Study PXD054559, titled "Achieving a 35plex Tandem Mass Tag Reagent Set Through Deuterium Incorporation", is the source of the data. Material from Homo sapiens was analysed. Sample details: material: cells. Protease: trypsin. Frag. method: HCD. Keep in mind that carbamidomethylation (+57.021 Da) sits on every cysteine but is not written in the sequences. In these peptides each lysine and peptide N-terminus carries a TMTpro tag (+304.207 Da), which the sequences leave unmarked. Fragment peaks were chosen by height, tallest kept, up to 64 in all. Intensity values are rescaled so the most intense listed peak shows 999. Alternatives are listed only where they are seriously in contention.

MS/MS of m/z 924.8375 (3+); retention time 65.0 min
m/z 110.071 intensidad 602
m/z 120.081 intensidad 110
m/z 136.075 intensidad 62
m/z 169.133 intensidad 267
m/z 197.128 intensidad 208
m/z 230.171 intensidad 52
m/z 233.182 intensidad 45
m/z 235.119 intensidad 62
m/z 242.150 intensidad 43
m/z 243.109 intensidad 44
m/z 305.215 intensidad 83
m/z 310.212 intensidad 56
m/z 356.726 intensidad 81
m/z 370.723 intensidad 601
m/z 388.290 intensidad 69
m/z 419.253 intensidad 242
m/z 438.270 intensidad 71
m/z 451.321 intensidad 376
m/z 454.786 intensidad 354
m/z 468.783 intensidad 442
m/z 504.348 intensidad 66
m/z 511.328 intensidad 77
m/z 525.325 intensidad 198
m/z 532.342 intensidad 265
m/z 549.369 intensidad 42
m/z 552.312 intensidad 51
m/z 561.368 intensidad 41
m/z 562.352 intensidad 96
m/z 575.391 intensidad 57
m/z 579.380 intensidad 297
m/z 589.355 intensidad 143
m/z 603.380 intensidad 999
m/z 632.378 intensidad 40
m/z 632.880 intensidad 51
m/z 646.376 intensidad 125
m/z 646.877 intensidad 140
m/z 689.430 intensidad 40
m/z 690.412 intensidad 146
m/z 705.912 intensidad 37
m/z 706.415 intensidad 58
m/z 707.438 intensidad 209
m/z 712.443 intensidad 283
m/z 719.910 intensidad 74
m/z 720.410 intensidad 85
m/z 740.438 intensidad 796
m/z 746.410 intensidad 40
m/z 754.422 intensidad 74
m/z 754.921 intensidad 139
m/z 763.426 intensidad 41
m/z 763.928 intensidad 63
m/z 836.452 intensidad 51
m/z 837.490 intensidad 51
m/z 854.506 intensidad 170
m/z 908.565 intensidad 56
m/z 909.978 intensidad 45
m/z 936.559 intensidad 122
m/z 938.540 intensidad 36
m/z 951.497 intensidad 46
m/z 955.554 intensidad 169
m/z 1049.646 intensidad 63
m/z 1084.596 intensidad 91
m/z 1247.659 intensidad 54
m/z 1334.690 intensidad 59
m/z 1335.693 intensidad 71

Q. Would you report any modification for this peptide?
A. No, none to report.

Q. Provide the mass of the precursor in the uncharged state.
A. Evaluating 3 × (m/z − 1.00728) gives 2771.491 Da.

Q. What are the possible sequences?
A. NLAHPVIQNFSYETFQQK (prob. 99%)

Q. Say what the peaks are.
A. y1 +K at 451.32, y2 +Q at 579.38, y3 +Q at 707.44, y4 +F at 854.51, y5 +T at 955.55, y6 +E at 1084.60, y7 +Y at 1247.66, y8 +S at 1334.69, b1 +N at 419.25, b2 +L at 532.34, b3 +A at 603.38, b4 +H at 740.44, b4 2+ at 370.72, b5 +P at 837.49, b6 +V at 936.56, b6 2+ at 468.78, b7 +I at 1049.65, b7 2+ at 525.33, b8 2+ +Q at 589.36, b9 2+ +N at 646.38, b10 2+ +F at 719.91, b11 2+ +S at 763.43, y2-H2O at 561.37, y2-NH3 at 562.35, y3-H2O at 689.43, y3-NH3 at 690.41, y12-H2O 2+ at 909.98, b11-H2O 2+ at 754.42, b12-NH3 2+ at 836.45, b14-NH3 2+ at 951.50, a2 at 504.35, a4 at 712.44, a6 at 908.57, int(PV-CO) at 169.13, int(PV) at 197.13, int(HP) at 235.12, int(IQ) at 242.15, int(QN) at 243.11, int(PVI) at 310.21, int(PVIQ) at 438.27, int(PVIQN) at 552.31, imm H at 110.07, imm F at 120.08, imm Y at 136.08, intact tag at 305.22, b9 2+ iso1 at 646.88, b10 2+ iso1 at 720.41, b11 2+ iso1 at 763.93, y8 iso1 at 1335.69

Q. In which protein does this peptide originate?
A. Telomeric repeat-binding factor 2 (TERF2, Q15554), residues 245 to 262.

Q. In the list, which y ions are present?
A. y1, y2, y3, y4, y5, y6, y7 and y8.